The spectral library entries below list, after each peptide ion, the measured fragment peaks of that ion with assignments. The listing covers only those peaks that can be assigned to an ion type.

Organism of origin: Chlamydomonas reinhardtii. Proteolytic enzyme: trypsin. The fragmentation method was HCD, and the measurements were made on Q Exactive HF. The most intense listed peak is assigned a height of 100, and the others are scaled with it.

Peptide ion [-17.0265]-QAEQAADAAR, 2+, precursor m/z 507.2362
155.081	24	a2
175.118	38	y1
183.075	26	b2
229.129	6	y2-NH3
240.098	44	internal EQ-H2O
246.154	14	y2
258.107	22	internal EQ
284.122	10	a3
311.134	7	internal AEQ-H2O
312.118	29	b3
317.191	74	y3
329.144	25	internal AEQ
342.673	18	y7-H2O^2
432.218	53	y4
440.174	24	b4
503.255	100	y5
511.210	16	b5
574.292	88	y6
685.329	28	y7-NH3
702.348	19	y7
P(correct): 99%

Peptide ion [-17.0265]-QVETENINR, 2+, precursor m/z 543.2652
158.092	5	y1-NH3
175.119	43	y1
183.113	99	a2
200.139	4	internal NI-CO
203.102	15	internal ET-CO
211.107	34	b2
213.087	42	internal ET-H2O
226.082	4	internal EN-H2O
228.134	5	internal NI
231.098	23	internal ET
244.092	5	internal EN
272.135	24	y2-NH3
289.162	68	y2
312.154	4	a3
340.149	14	b3
345.139	9	internal TEN
385.222	5	y3-NH3
402.245	43	y3
423.186	18	b4-H2O
441.197	11	b4
499.261	17	y4-NH3
516.288	100	y4
552.225	8	b5-H2O
627.319	15	y5-H2O
628.309	17	y5-NH3
645.331	60	y5
728.363	6	y6-H2O
729.356	11	y6-NH3
746.379	66	y6
857.411	20	y7-H2O
875.417	11	y7
P(correct): 99%

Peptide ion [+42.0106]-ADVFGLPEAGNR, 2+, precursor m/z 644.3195
158.092	5	y1-NH3
175.119	32	y1
205.096	4	internal FG
227.102	8	internal PE
229.082	34	b2
247.143	4	internal VF
268.165	5	internal GLP
300.154	58	a3
304.164	8	internal VFG
322.160	10	y6^2
328.149	96	b3
346.182	6	y3
417.219	31	y4
475.218	31	b4
532.237	24	b5
546.260	5	y5
626.287	16	y6-NH3
756.398	19	y7
813.419	100	y8
960.488	96	y9
P(correct): 99%